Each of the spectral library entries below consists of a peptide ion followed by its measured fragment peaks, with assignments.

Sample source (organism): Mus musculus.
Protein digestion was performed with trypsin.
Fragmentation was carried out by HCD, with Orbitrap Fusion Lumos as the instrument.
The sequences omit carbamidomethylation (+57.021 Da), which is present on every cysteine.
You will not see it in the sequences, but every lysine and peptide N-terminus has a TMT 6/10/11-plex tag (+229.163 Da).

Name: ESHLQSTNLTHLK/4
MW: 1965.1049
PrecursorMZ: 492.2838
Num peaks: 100
120.081 32
136.076 35
171.076 28
173.150 19
175.119 39
178.198 80
178.205 163
197.103 18
198.087 30 internal-QS-H2O
200.139 18
216.098 59 internal-QS
223.155 81 internal-HL-CO
230.170 286 intact tag
239.114 47 internal-TH
242.150 41 internal-LQ
248.180 27
251.150 70 internal-HL
269.153 50
273.213 21
278.158 548
281.125 22
283.151 23 b_3-H2O++
285.120 24 internal-STN-H2O
292.156 250 b_3++
299.135 21
303.130 25 internal-STN
313.244 18
313.713 180 y_3++
329.182 28 internal-LQS
331.218 44 a_1
334.700 32
345.197 337
348.697 64 b_4++
352.199 19 internal-LTH
357.211 87
359.213 168 b_1
364.237 53 y_4++
376.276 875 y_1
398.730 66
412.727 355 b_5++
413.178 24
414.162 48
416.214 18 internal-STNL
418.250 99 a_2
420.780 24 y_5++
428.234 67 b_2-H2O
445.261 35
446.245 371 b_2
447.238 103 b_6-H2O++
456.243 103 b_6++
460.273 137
464.271 213
469.291 24 y_6-NH3++
475.749 26
477.801 20 y_6++
480.243 25
483.763 18
488.756 144
489.360 999 y_2
497.762 130 b_7-H2O++
499.345 27
506.767 36 b_7++
526.264 18
527.247 33
528.325 24 y_7++
532.274 21
537.298 21
540.785 26
541.279 44
546.271 31
549.791 53
553.295 22
554.783 124 b_8-H2O++
555.309 258 a_3
562.834 22 y_8-H2O++
563.788 211 b_8++
571.841 65 y_8++
582.302 31
583.304 737 b_3
597.821 26
618.351 40
620.330 73 b_9++
626.419 450 y_3
626.864 31 y_9-H2O++
627.357 55 y_9-NH3++
635.870 18 y_9++
639.832 21
661.848 21 b_10-H2O++
668.393 67 a_4
696.388 282 b_4
709.456 30 y_4-H2O
727.466 276 y_4
824.446 117 b_5
825.511 32
828.516 21
829.518 21
840.550 54 y_5
954.590 25 y_6
1055.633 21 y_7
1126.566 23 b_8
Confidence in the match: 99%

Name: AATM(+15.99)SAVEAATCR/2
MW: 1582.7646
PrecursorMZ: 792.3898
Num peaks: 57
175.119 42 y_1
178.199 11
178.205 16
230.170 125 intact tag
262.085 14 internal-TC
273.212 64 a_1
274.220 11
301.207 78 b_1
318.123 33 y_2-NH3
335.150 12 y_2
344.250 22 a_2
345.258 24
372.245 59 b_2
380.697 13
389.271 22
407.238 18
419.171 25 y_3-NH3
445.297 39 a_3
471.758 12
473.292 43 b_3
507.234 11 y_4
556.330 19 b_4-CH4SO
578.272 86 y_5
643.361 26 b_5-CH4SO
707.314 25 y_6
714.399 70 b_6-CH4SO
714.887 16
738.378 74
751.385 41
760.391 999 b_6-H2O
764.414 13
778.396 26 b_6
784.878 43
806.383 18 y_7
813.467 59 b_7-CH4SO
877.419 51 y_8
942.509 65 b_8-CH4SO
964.451 58 y_9
972.420 27
1006.508 19 b_8
1013.547 37 b_9-CH4SO
1021.473 188
1047.489 65 y_10-CH4SO
1084.582 27 b_10-CH4SO
1105.494 20
1130.494 17
1148.537 77 y_11-CH4SO
1185.630 11 b_11-CH4SO
1219.574 105 y_12-CH4SO
1290.611 55
1321.629 11
1344.630 14
1347.635 17
1361.648 80
1362.646 127
1364.657 104
1365.655 149
Confidence in the match: 99%